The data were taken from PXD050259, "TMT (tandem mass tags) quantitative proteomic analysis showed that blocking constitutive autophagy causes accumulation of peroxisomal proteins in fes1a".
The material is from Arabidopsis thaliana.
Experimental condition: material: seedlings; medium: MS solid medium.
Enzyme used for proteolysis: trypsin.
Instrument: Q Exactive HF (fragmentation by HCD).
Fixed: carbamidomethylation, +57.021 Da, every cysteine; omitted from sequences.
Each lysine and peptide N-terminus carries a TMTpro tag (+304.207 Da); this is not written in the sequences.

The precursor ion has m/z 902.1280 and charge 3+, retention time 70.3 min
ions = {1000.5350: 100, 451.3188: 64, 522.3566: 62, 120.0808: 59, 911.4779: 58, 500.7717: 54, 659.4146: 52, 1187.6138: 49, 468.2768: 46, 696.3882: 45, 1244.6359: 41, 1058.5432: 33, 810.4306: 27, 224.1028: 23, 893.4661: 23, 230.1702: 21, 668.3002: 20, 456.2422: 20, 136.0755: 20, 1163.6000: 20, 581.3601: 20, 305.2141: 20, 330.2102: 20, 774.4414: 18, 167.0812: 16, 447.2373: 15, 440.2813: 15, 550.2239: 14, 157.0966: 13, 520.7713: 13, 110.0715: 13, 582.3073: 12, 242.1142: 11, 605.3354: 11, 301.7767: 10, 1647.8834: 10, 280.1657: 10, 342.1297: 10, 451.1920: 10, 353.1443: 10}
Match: YLDNTFEGPSLYPEDHAK (confident)
Formula: C111[13C]14H184N24[15N]4O38; Share of listed intensity explained: 76%; Backbone bonds with an ion: 12 of 17; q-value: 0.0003; Residues whose order the peaks leave open: E7-L11, P13-E14
Marked peaks:
110.0715 → immonium H
120.0808 → immonium F
136.0755 → immonium Y
224.1028 → internal GPS-H2O
242.1142 → internal GPS
305.2141 → cleaved tag
330.2102 → y3^2+
342.1297 → internal PED
440.2813 → a1
451.3188 → y1
468.2768 → b1
500.7717 → y6^2+
522.3566 → y2
550.2239 → internal PEDHA
581.3601 → b2
582.3073 → y7^2+
659.4146 → y3
696.3882 → b3
774.4414 → y4
810.4306 → b4
893.4661 → b5-H2O
911.4779 → b5
1000.5350 → y6
1058.5432 → b6
1163.6000 → y7